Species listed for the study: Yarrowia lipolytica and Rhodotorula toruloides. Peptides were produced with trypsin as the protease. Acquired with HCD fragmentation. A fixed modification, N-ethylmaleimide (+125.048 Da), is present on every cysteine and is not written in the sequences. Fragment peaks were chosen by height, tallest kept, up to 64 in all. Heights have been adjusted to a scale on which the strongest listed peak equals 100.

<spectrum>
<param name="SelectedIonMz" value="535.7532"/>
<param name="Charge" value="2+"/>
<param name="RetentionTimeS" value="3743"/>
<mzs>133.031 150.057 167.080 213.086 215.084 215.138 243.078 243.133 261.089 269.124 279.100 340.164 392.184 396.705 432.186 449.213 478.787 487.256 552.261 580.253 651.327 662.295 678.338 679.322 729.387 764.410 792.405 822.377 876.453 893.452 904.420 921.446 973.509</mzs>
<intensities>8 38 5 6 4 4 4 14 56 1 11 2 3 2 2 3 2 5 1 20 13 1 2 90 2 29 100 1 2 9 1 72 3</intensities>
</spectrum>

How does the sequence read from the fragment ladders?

The 2+ precursor at m/z 535.7532 corresponds to a neutral mass of 1069.492 Da.

With water plus a proton (19.018) as the starting point, the y ladder from the C-terminus reads:
y1 150.057: +131.039 = M
y2 279.100: +129.043 = E
y3 392.184: +113.084 = L/I
The gap from the last y ion to the whole peptide (MH+) is 678.32, which corresponds to an unassigned stretch

b series, read from the N-terminus, beginning at a proton (1.007):
b? 449.213: +448.206 = an unassigned stretch
b? 580.253: +131.040 = M
b? 679.322: +99.069 = V
b? 792.405: +113.083 = L/I
b? 921.446: +129.041 = E
From the last b ion to the whole peptide (MH+, less water): 131.04 = M

Result: <448.206>MVLEM, incomplete where a mass is shown. Leu and Ile weigh the same, so both are written L.

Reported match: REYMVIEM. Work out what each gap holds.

REY accounts for the 448.206 gap (calc. 448.207).
Total: 1069.494 Da calculated, 1069.492 Da from the precursor.

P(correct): 99%
What each peak is:
b6	792.405
b5	679.322
b7	921.446
y2-H2O	261.089
y1	150.057
a6	764.410
b4	580.253
int(IE)	243.133
a5	651.327
y2	279.100
a7	893.452
int(IE-CO)	215.138
y3	392.184
b3	449.213
b5 2+	340.164
b6 2+	396.705
b3-NH3	432.186
a4	552.261
b2-NH3	269.124
b7-NH3	904.420
b5-NH3	662.295